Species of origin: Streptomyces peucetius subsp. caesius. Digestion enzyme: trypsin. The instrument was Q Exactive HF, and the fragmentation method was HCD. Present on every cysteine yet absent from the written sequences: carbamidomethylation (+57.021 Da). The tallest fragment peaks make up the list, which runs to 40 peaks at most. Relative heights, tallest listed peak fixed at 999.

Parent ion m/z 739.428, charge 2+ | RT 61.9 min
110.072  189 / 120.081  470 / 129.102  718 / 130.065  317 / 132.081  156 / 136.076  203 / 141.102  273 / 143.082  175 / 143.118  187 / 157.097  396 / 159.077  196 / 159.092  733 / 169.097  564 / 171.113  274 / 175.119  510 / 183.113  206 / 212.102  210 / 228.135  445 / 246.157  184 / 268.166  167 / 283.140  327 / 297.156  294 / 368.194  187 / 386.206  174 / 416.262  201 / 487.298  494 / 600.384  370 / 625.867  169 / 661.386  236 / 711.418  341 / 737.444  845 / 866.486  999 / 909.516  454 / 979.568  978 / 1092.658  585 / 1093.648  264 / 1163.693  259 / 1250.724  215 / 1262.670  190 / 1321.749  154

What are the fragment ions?
imm. H at 110.072, a2 at 129.102, internal-AA at 143.082, internal-VA-28 at 143.118, b2 at 157.097, internal-AS at 159.077, internal-VA at 171.113, y1 at 175.119, b3 at 228.135, y2 at 246.157, b4-18 at 297.156, b5-18 at 368.194, b5 at 386.206, y4 at 416.262, y5 at 487.298, y6 at 600.384, y12^2 at 625.867, y13^2 at 661.386, y7 at 737.444, y8 at 866.486, y9 at 979.568, y10 at 1092.658, y11 at 1163.693, y12 at 1250.724, y13 at 1321.749

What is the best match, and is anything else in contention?
GVASALLEHIAAVAR
Confidence: high